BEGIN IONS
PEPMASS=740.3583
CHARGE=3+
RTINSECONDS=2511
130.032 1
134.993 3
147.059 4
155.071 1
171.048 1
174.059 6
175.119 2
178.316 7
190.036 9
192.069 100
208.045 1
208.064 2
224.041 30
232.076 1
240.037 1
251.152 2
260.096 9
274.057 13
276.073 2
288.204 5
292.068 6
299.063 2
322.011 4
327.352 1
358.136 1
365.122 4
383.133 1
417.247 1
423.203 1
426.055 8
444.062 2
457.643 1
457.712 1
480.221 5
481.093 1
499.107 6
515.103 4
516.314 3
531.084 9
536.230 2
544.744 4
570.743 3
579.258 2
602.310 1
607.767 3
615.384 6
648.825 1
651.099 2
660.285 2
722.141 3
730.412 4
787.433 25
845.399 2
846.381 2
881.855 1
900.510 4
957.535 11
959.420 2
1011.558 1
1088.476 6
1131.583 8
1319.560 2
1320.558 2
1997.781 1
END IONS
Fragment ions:
y1+ +R 175.119
y2+ +I 288.204
y3+ +E 417.247
y4+ +V 516.314
y5+ +V 615.384
y6+ +D 730.412
y7+ +G 787.433
y8+ +I 900.510
y9+ +G 957.535
y10+ +C(pam) 1131.583
b2+ +LH 251.152
b5+ +VHD 602.310
b7+ +EN 845.399
b7++ 423.203
b8+ +N 959.420
b8++ 480.221
b9+ +E 1088.476
b9++ 544.744
b11+ +C(pam)G 1319.560
b11++ 660.285
b9-NH3++ 536.230
ENN internal 358.136
b11+ M+1 1320.558
Peptide call: LHVHDENNEC(pam)GIGDVVEIR (99%)
Modified residues: propionamide on C10
Elemental formula: C92H147N29O33S
Calculated monoisotopic mass: 2218.0437 Da
Precursor mass error: +4.2 ppm
Explained intensity: 28%
Bond coverage: 14 of 18
Order not fixed by the main ion series: L1-H2, V3-D5, E6-N7

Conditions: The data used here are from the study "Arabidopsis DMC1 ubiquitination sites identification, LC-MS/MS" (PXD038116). Conditions of this sample: organism: Arabidopsis thaliana; material: recombinant DMC1 protein purified from Escherichia coli; treatment: in vitro ubiquitination assay. Digested with trypsin. MS used: Orbitrap Fusion Lumos.